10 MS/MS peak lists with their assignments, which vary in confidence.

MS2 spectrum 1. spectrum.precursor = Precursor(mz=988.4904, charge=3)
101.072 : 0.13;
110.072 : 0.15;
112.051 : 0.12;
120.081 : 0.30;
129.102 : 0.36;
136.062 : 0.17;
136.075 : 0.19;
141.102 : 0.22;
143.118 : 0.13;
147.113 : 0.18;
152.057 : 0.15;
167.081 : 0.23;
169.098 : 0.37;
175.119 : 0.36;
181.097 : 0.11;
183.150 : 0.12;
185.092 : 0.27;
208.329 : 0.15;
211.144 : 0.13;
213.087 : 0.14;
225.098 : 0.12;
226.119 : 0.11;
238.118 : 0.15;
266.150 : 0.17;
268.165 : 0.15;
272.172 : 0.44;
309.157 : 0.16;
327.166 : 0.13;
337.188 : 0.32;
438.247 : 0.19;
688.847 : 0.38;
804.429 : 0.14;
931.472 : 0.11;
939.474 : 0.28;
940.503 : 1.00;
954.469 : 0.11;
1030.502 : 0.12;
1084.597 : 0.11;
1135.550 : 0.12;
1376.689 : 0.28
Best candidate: KTPS(ph)PLPTQPSVTTAPPSYQGPGVAFEK selected as M+1 35%; else KT(ph)PSPLPTQPSVTTAPPSYQGPGVAFEK selected as M+1 10%
Annotation under the best match: {"y1": 147.113, "y8": 804.429, "y13": 1376.689, "y13^2": 688.847, "b9": 1030.502, "y1-H2O": 129.102, "immonium Q": 101.072, "immonium F": 120.081, "immonium Y": 136.075}

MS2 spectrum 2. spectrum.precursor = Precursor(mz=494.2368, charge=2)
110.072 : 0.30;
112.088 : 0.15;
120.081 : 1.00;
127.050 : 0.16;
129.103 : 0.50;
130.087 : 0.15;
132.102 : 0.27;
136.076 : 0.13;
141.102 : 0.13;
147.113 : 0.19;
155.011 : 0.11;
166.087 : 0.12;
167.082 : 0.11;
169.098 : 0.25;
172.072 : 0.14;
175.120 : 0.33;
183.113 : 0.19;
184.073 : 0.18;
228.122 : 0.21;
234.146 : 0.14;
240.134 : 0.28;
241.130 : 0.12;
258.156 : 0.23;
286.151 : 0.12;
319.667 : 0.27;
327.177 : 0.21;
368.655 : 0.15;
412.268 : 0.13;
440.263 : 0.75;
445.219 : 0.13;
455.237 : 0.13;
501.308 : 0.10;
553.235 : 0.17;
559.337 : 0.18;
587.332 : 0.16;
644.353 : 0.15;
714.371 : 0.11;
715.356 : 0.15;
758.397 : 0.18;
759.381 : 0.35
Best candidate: RTS(ph)IFGNL 50%; else RTS(ph)LFGNL 50%
Annotation under the best match: {"y1": 132.102, "b2": 258.156, "b2-NH3": 241.130, "b3-H3PO4": 327.177, "b4-H3PO4": 440.263, "b5-H3PO4": 587.332, "b6-H3PO4": 644.353, "b7-H3PO4": 758.397, "immonium R-NH3": 112.088, "immonium F": 120.081}

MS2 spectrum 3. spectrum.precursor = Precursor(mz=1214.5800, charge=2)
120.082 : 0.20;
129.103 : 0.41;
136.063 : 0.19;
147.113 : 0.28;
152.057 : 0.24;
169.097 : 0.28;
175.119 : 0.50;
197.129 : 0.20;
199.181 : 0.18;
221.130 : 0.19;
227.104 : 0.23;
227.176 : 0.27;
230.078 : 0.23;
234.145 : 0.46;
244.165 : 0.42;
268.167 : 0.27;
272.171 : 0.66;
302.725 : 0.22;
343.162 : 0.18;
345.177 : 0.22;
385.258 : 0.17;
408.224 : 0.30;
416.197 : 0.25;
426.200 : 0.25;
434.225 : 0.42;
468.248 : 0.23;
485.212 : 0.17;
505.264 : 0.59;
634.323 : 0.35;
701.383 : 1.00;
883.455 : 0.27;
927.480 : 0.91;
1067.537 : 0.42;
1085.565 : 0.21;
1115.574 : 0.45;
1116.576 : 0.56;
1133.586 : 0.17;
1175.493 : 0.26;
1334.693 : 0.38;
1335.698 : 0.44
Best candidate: TFGGASSLATTPAVGT(ph)PEPVAAESK selected as M+2 85%
Calculated monoisotopic mass: 2425.1414 Da
Annotation: {"y1": 147.113, "y2": 234.145, "y4": 434.225, "y5": 505.264, "y7": 701.383, "y9": 927.480, "y1-H2O": 129.103, "y3-H2O": 345.177, "y11-H3PO4": 1067.537, "y14-H3PO4": 1334.693, "b5-H2O": 416.197, "a2": 221.130, "internal-PAV": 268.167, "internal-PVAAE": 468.248, "immonium F": 120.082, "y14-H3PO4+i": 1335.698}

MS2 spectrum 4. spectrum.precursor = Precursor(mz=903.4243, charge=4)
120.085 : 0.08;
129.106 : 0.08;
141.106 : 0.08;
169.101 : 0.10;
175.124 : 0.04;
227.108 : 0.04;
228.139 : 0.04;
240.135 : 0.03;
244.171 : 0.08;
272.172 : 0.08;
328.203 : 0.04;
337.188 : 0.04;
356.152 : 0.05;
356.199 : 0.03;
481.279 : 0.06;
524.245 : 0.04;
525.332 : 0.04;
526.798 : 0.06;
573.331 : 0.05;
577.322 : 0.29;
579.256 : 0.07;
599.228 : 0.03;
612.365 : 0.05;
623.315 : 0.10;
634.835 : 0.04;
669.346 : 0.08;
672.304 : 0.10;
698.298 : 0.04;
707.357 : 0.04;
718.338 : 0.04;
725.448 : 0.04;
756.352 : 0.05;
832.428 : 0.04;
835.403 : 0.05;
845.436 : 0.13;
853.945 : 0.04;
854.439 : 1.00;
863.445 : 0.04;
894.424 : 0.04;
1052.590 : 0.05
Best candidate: GVSSASASAPAPAPEEENVQFAPAPSSEVQHPAS(ph)PK selected as M+2 55%
Annotation: {"y5": 579.256, "y12^2": 672.304, "y14^2": 756.352, "b9": 718.338, "y5-H3PO4": 481.279, "y6-H2O": 698.298, "y12-H3PO4^2": 623.315, "y14-H3PO4^2": 707.357}

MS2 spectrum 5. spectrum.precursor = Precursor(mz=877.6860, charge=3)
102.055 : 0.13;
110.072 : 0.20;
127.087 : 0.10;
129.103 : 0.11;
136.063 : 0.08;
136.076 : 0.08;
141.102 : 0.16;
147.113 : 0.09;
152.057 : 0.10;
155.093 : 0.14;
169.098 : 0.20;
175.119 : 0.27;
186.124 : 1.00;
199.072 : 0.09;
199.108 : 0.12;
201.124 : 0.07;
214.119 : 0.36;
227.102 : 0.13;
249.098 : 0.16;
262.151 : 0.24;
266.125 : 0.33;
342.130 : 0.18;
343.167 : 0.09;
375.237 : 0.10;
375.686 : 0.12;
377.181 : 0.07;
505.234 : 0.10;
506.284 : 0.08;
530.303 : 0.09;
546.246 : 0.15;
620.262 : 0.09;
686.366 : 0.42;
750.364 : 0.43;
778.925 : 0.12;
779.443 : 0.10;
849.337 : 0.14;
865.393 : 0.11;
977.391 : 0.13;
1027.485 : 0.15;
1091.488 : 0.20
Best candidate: HQPLGLS(ph)TAS(ph)IGSEDGANDDQSDR selected as M+1 20%; else HQPLGLS(ph)TASIGS(ph)EDGANDDQSDR selected as M+1 20%; else HQPLGLSTAS(ph)IGS(ph)EDGANDDQSDR selected as M+1 15%; else HQPLGLST(ph)ASIGS(ph)EDGANDDQSDR selected as M+1 15%
Annotation under the best match: {"y1": 175.119, "y3": 377.181, "y4": 505.234, "y5": 620.262, "y7": 849.337, "y9": 977.391, "b2": 266.125, "b2-NH3": 249.098, "immonium E": 102.055, "immonium H": 110.072}

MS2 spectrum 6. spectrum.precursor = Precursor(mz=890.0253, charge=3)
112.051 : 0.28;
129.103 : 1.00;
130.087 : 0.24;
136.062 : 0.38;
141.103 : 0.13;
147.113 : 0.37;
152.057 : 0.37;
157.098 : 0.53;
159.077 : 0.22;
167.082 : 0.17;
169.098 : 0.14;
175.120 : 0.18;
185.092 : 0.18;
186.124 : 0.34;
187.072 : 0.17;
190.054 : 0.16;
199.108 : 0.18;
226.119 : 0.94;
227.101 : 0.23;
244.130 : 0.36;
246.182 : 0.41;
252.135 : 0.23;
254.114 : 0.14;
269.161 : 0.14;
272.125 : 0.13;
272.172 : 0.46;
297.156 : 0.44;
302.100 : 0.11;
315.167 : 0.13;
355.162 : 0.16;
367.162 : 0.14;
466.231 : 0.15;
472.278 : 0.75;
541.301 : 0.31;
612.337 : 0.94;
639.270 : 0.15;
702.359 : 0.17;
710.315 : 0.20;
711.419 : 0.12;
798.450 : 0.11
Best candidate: GVSAPSSTTGVDADDDES(ph)SVAS(ph)PEVK selected as M+1 65%; else GVSAPSSTTGVDADDDESS(ph)VAS(ph)PEVK selected as M+1 5%; else GVSAPSS(ph)TTGVDADDDESSVAS(ph)PEVK selected as M+1 5%
Annotation under the best match: {"y1": 147.113, "y2": 246.182, "y4": 472.278, "y6": 710.315, "b2": 157.098, "b3": 244.130, "b4": 315.167, "y1-NH3": 130.087, "y5-H3PO4": 541.301, "y6-H3PO4": 612.337, "b3-H2O": 226.119, "b4-H2O": 297.156, "a2": 129.103, "internal-AP-CO": 141.103, "internal-SA": 159.077, "internal-PS-H2O": 167.082, "internal-AP": 169.098, "internal-PS": 185.092, "internal-DA": 187.072, "internal-PE-CO": 199.108, "internal-PE": 227.101, "internal-PSS-H2O": 254.114, "internal-PSS": 272.125, "internal-DAD": 302.100}

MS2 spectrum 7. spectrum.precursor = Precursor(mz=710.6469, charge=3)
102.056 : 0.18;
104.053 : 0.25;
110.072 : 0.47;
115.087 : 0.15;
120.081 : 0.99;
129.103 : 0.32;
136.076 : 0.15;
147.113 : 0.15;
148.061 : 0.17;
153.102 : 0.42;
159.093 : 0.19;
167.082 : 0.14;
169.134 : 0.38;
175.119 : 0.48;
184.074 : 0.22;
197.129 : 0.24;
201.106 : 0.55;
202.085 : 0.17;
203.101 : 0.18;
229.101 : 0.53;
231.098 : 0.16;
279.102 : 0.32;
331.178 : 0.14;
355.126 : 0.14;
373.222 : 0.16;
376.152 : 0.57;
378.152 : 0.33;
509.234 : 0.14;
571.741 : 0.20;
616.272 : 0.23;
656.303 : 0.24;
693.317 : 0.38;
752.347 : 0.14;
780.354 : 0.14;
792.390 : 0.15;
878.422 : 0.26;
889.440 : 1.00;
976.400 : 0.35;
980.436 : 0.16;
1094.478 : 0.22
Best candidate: ASSTS(ph)LTGLHNAEEEAFER selected as M+1 20%; else ASS(ph)TSLTGLHNAEEEAFER selected as M+1 20%; else AS(ph)STSLTGLHNAEEEAFER selected as M+1 15%; else ASST(ph)SLTGLHNAEEEAFER selected as M+1 15%
Annotation under the best match: {"y1": 175.119, "y6": 780.354, "y8": 980.436, "y9": 1094.478, "y10^2": 616.272, "immonium E": 102.056, "immonium H": 110.072, "immonium F": 120.081}

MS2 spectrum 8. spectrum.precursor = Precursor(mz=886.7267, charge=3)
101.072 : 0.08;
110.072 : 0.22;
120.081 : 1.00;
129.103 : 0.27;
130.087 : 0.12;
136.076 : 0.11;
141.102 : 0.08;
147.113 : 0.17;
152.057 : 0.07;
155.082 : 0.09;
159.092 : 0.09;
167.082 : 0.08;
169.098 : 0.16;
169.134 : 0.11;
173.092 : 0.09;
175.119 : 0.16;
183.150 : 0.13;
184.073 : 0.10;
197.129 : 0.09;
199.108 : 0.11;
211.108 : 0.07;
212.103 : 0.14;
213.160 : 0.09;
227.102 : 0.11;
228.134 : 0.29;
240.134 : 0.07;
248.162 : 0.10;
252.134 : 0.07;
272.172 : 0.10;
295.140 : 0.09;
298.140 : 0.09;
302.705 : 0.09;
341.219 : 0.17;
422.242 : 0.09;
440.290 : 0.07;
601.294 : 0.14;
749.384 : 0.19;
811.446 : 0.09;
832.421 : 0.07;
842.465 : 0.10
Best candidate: ATSTFGPPSGFDFGFPNT(ph)PTEFQK selected as M+1 55%
Annotation: {"y1": 147.113, "y3": 422.242, "y6": 749.384, "b2": 173.092, "y1-H2O": 129.103, "y1-NH3": 130.087, "y7-H3PO4": 832.421, "b2-H2O": 155.082, "internal-GPP": 252.134, "immonium Q": 101.072, "immonium F": 120.081}

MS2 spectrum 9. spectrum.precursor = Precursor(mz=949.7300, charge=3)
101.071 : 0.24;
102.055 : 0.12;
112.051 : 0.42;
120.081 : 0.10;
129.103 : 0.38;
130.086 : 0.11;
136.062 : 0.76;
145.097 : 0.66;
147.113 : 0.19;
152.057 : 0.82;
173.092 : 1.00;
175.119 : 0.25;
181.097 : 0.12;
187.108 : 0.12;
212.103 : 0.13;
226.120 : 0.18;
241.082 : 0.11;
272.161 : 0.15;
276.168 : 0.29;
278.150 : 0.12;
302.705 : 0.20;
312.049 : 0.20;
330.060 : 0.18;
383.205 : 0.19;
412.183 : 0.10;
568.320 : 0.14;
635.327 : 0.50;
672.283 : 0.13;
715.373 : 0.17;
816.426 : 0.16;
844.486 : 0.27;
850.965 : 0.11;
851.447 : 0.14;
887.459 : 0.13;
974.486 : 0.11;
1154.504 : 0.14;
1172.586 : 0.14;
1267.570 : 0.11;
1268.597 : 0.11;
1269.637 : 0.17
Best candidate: TAVSEDEDVEMADAS(ph)DEQ(deam)PQTDKKK 30%; else TAVSEDEDVEMADAS(ph)DEQPQTDKKK selected as M+1 20%; else TAVS(ph)EDEDVEMADASDEQPQTDKKK selected as M+1 10%
Annotation under the best match: {"y1": 147.113, "y7": 844.486, "b2": 173.092, "b3": 272.161, "y1-H2O": 129.103, "y1-NH3": 130.086, "a2": 145.097, "immonium Q": 101.071, "immonium E": 102.055}

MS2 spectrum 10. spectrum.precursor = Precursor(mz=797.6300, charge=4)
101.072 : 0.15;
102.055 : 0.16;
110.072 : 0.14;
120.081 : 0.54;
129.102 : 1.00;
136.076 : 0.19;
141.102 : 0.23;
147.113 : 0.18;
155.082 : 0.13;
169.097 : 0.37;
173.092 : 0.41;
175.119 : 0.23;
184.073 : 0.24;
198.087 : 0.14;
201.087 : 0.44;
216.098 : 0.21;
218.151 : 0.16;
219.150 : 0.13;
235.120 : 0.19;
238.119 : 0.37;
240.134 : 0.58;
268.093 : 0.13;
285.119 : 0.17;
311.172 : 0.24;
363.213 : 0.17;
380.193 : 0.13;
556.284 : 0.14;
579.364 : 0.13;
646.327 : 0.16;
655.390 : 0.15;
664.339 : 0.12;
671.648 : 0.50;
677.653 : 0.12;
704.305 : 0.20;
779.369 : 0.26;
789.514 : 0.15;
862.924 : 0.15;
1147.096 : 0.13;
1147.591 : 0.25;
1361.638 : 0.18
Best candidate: AESQS(ph)PAAAPAATTKPHKPDQDAFNENLAK selected as M+2 50%; else AES(ph)QSPAAAPAATTKPHKPDQDAFNENLAK selected as M+2 5%
Annotation under the best match: {"y1": 147.113, "y2": 218.151, "y12": 1361.638, "y21^2": 1147.096, "y29^4": 779.369, "b2": 201.087, "y1-H2O": 129.102, "a2": 173.092, "internal-PAA": 240.134, "internal-PAAA": 311.172, "internal-KPH": 363.213, "immonium Q": 101.072, "immonium E": 102.055, "immonium H": 110.072, "immonium F": 120.081, "y21^2+i": 1147.591}

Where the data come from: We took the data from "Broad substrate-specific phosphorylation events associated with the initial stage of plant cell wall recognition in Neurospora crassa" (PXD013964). The sample was sourced from Neurospora crassa. The protease here was trypsin. Instrument of acquisition: Q Exactive.